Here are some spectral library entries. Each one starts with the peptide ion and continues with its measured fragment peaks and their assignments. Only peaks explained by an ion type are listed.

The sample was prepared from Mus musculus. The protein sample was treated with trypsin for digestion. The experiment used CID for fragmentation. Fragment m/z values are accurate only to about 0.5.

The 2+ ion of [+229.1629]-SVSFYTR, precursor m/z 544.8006
```
175.08=0.13 <y1>
503.27=0.20 <b3>
535.94=1.00 <precursor-H2O 2+>
650.22=0.27 <b4>
673.24=0.15 <y5>
772.34=0.12 <y6>
813.39=0.47 <b5>
914.55=0.46 <b6>
```
Confidence: 0.98

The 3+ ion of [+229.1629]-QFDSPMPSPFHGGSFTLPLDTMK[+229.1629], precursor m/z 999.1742
```
608.24=0.25 <y3>
620.17=0.51 <b3>
621.17=0.16 <b3 isotope>
750.99=0.21 <b11 2+>
779.82=0.10 <b12 2+>
817.19=0.17 <y13 2+>
915.87=0.15 <b15-H2O 2+>
925.08=0.21 <b15 2+>
933.33=1.00 <y6>
934.34=0.37 <y6 isotope>
938.89=0.16 <y15 2+>
966.48=0.34 <b16-H2O 2+>
975.74=0.28 <b16 2+>
1031.97=0.97 <b17 2+>
1046.39=0.17 <y7>
1119.34=0.14 <b8>
1145.29=0.10 <y19 2+>
1147.44=0.15 <y8>
1188.93=0.80 <y20 2+>
1195.00=0.42 <b20 2+>
1319.94=0.11 <y22 2+>
1363.49=0.12 <b10>
1364.50=0.10 <b10 isotope>
1495.59=0.15 <y12>
1496.57=0.12 <y12 isotope>
```
Confidence: 0.99